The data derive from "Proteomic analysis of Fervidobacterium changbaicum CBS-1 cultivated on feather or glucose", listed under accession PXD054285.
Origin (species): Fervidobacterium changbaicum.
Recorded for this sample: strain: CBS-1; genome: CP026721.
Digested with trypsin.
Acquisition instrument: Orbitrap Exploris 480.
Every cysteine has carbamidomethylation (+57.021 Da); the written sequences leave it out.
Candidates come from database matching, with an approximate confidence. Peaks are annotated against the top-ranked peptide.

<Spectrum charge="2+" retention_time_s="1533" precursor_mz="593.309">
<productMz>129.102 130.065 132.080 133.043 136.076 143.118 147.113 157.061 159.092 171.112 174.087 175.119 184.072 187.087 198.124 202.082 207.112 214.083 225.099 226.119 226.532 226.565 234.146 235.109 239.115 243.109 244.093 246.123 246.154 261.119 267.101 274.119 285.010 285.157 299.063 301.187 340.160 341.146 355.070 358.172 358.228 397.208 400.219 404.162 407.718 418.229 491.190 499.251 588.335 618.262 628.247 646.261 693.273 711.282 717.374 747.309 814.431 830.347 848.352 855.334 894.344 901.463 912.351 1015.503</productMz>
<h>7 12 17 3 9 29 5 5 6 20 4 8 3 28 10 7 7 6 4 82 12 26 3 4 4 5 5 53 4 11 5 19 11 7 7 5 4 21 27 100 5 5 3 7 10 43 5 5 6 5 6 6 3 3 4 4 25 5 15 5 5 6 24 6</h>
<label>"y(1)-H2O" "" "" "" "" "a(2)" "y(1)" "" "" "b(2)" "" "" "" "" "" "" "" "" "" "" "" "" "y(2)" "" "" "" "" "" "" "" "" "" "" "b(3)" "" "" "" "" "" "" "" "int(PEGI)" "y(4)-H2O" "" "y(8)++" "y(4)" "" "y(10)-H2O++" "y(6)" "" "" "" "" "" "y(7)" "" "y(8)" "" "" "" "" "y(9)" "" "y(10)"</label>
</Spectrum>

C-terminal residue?
The residue is lysine (K).

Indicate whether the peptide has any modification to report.
No.

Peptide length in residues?
It contains 12 residues.

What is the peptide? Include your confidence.
  AVNSPEGIPSSK - almost certain

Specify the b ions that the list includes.
b2 and b3.